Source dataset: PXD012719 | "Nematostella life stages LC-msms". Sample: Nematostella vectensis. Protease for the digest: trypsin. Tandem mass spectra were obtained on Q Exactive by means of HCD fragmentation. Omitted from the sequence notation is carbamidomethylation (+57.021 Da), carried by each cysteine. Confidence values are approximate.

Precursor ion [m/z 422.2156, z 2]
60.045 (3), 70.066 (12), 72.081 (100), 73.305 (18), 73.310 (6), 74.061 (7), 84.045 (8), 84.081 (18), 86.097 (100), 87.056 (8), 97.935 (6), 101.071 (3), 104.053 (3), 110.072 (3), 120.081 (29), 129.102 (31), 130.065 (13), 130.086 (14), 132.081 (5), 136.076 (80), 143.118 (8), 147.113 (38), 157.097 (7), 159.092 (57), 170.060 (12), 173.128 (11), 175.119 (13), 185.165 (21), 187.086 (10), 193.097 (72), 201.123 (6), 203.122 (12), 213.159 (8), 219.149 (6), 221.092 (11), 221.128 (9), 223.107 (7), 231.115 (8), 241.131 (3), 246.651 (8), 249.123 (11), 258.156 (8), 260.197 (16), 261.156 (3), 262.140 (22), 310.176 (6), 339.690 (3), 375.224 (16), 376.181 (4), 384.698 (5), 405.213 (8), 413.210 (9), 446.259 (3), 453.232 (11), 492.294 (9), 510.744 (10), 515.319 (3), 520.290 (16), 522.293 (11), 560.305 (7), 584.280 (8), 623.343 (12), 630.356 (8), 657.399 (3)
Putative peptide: GYTFIDK, probability 0.99
Theoretical neutral mass: 842.4174 Da
Matched intensity: 50%
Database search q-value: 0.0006
Stretches of unproven order: G1-Y2
Assignments: 74.061: Imm-T | 84.081: Imm-K-NH3 | 86.097: Imm-L/I | 120.081: Imm-F | 129.102: y1-H2O | 130.086: y1-NH3 | 136.076: Imm-Y | 147.113: y1 | 193.097: a2 | 221.092: b2 | 221.128: internal TF-CO | 231.115: internal TF-H2O | 249.123: internal TF | 262.140: y2 | 375.224: y3 | 384.698: y6-H2O^2 | 413.210: precursor-H2O^2 | 522.293: y4 | 623.343: y5